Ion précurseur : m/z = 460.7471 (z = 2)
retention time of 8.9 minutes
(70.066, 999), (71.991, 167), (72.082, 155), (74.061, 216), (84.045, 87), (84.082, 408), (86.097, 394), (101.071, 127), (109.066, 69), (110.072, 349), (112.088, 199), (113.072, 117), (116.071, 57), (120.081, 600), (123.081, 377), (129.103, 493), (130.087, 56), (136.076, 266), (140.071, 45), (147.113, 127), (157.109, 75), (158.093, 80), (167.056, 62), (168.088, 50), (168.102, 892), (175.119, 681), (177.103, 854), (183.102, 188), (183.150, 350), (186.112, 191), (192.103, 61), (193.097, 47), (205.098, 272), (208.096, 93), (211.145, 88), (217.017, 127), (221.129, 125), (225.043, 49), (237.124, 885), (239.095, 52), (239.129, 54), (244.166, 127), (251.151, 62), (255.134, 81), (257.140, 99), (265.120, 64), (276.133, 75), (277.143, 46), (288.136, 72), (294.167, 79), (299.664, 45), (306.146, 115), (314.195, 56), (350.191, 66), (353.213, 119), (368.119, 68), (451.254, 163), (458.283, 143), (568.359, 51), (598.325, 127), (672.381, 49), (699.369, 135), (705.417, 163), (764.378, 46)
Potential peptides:
1) GFTFHRR	85%
2) something unlisted	15%
Chemical formula: C42H61N15O9
Monoisotopic mass: 919.4777 Da
Precursor error: +2.1 ppm
Explained intensity: 32%
Measured neutral mass: 919.480 Da
Annotated peaks: 175.119: y1 +R, 205.098: b2 +GF, 306.146: b3 +T, 157.109: y1-H2O, 158.093: y1-NH3, 314.195: y2-NH3, 451.254: y3-NH3, 598.325: y4-NH3, 299.664: y4-NH3++, 699.369: y5-NH3, 350.191: y5-NH3++, 288.136: b3-H2O, 177.103: a2, 74.061: immonium T, 110.072: immonium H, 112.088: immonium R-NH3, 120.081: immonium F

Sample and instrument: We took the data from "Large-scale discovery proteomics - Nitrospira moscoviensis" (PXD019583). Organism(s): Nitrospira moscoviensis. Recorded for this sample: strain: M-1; genome: NZ_CP011801.1; material: cells; medium: NOB mineral salts medium with nitrite; setting: membrane bioreactor, steady state; extract: membrane protein fraction (DDM solubilised). The proteins underwent trypsin digestion. The instrument was Q Exactive.